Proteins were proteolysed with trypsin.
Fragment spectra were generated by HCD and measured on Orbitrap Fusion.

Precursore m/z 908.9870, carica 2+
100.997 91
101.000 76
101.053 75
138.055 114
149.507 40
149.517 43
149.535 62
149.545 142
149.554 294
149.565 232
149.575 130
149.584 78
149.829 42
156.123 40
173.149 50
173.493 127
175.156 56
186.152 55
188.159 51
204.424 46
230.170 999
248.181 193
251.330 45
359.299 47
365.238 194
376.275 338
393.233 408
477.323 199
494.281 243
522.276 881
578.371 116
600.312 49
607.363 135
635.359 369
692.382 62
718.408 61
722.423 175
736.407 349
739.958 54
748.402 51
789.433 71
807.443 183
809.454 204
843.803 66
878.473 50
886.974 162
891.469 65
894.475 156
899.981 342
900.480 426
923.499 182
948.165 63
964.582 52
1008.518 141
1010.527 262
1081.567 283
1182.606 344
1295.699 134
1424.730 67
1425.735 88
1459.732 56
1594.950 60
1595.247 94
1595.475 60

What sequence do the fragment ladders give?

With a charge of 2+, the precursor at m/z 908.9870 amounts to 1815.959 Da as a neutral molecule.

y series from the C-terminal end, starting value H2O + H+ (19.018):
y1 376.275: +357.257 = K(+229.16)
y2 477.323: +101.048 = T
y3 578.371: +101.048 = T
y5 722.423: +144.052 = a gap (could be G + S, in either order)
y6 809.454: +87.031 = S
y7 923.499: +114.045 = N
y8 1010.527: +87.028 = S
y9 1081.567: +71.040 = A
y11 1295.699: +214.132 = a gap (could be L/I + T, in either order)
y12 1424.730: +129.031 = E
Going from the last y ion to the whole peptide (MH+): 392.24 = Y with the terminal +229.16

Reading the b ions from the N-terminus, with a proton (1.007) as the start:
b1 393.233: +392.226 = Y with the terminal +229.16
b2 522.276: +129.043 = E
b3 635.359: +113.083 = L/I
b4 736.407: +101.048 = T
b5 807.443: +71.036 = A
b6 894.475: +87.032 = S
b7 1008.518: +114.043 = N

Result: (tmt)-YELTASNS[gap 144.052]TTK(tmt), incomplete where a mass is shown. Each L may be isoleucine.

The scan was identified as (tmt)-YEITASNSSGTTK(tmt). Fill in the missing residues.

SG accounts for the 144.052 gap (calc. 144.053).
The whole peptide comes to 1815.962 Da, against 1815.959 measured.

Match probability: 99%
Identified fragments:
- tag ion, 230.17
- a(1), 365.24
- y(1), 376.28
- b(1), 393.23
- y(2), 477.32
- a(2), 494.28
- b(2), 522.28
- y(3), 578.37
- a(3), 607.36
- b(3), 635.36
- y(5), 722.42
- b(4), 736.41
- b(5)-H2O, 789.43
- b(5), 807.44
- y(6), 809.45
- b(6), 894.48
- p-H2O++, 899.98
- p-NH3++, 900.48
- y(7), 923.50
- b(7), 1008.52
- y(8), 1010.53
- y(9), 1081.57
- y(11), 1295.70
- y(12), 1424.73
- y(12) 13C, 1425.74